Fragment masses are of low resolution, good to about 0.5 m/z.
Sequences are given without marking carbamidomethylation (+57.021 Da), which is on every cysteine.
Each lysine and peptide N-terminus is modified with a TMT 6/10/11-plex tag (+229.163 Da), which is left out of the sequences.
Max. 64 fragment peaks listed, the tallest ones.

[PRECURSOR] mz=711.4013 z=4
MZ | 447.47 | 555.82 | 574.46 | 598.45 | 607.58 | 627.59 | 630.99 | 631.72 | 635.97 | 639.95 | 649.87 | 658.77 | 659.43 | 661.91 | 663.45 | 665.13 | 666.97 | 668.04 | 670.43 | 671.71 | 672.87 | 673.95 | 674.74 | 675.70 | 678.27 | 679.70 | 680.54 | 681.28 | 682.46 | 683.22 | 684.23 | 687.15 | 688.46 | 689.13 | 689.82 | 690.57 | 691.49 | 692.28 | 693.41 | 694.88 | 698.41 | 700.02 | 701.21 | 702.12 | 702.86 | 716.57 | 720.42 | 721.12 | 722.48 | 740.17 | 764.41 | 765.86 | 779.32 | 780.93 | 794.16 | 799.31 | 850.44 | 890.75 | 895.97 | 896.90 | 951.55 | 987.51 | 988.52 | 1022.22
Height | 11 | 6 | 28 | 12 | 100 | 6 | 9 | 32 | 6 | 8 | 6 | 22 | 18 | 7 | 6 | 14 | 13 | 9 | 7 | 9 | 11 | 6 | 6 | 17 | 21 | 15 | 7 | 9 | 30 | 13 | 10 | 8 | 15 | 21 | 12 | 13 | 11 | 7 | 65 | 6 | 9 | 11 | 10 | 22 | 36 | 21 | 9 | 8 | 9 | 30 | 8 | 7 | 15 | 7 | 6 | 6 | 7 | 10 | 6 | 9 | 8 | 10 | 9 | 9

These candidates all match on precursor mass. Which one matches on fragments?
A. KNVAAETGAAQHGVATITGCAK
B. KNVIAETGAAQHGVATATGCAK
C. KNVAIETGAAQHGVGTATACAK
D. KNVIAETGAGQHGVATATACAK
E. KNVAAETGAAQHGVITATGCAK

The answer is KNVIAETGAGQHGVATATACAK, option D.

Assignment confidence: confident
Ions assigned:
b15^3 631.72
y4 678.27
y12^2 or b18^3 722.48
b11^2 764.41
y5 779.32
y6 850.44
y7 951.55
y19^2 or y8 1022.22